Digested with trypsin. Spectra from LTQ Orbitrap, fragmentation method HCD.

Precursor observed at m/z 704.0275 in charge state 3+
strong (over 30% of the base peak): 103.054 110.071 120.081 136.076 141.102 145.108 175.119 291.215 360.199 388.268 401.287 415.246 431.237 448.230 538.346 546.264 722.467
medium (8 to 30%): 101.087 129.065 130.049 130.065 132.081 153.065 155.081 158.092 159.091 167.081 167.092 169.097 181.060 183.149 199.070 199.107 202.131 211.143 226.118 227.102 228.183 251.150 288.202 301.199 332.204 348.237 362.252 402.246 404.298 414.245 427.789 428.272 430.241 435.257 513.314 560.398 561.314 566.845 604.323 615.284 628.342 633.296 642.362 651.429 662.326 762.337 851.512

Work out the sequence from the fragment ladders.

Given a precursor m/z of 704.0275 and a charge of 3+, the neutral mass equals 2109.061 Da.

Reading the y ions from the C-terminus, with water plus a proton (19.018) as the start:
y1 175.119: +156.101 = R
y2 288.202: +113.083 = L/I
y3 401.287: +113.085 = L/I
y4 538.346: +137.059 = H
y5 651.429: +113.083 = L/I
y6 722.467: +71.038 = A
y7 851.512: +129.045 = E
Step from the last y ion to MH+: 1258.56 = a gap of unknown composition

Series: b; read from: N-terminus; start: a proton (1.007):
b1 202.131: +201.124 = G with the terminal +144.10
b3 360.199: +158.068 = possibly A + S, or G + T
b4 431.237: +71.038 = A
b5 546.264: +115.027 = D
b6 633.296: +87.032 = S
b7 762.337: +129.041 = E

Joining the ladders at b 762.337 and y 851.512: 497.23 = a gap of unknown composition

The steps fix [iTRAQ4plex]-G[158.068 Da]ADSE[497.23 Da]EALHLLR, where a mass stands for residues that they leave open. L stands for leucine or isoleucine, which have the same mass.

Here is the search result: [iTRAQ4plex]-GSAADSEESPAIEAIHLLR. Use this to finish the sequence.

- SA: calculated 158.069, observed 158.068
- ESPAI: calculated 497.249, observed 497.23
Peptide mass: 2109.082 Da (calculated).

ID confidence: 90%
Identified fragments: 110.07: Imm-H, 145.11: tag ion, 158.09: y1-NH3, 175.12: y1, 202.13: b1, 288.20: y2, 332.20: a3, 360.20: b3, 401.29: y3, 431.24: b4, 538.35: y4, 546.26: b5, 566.85: y10++, 615.28: b6-H2O, 633.30: b6, 651.43: y5, 722.47: y6, 762.34: b7, 851.51: y7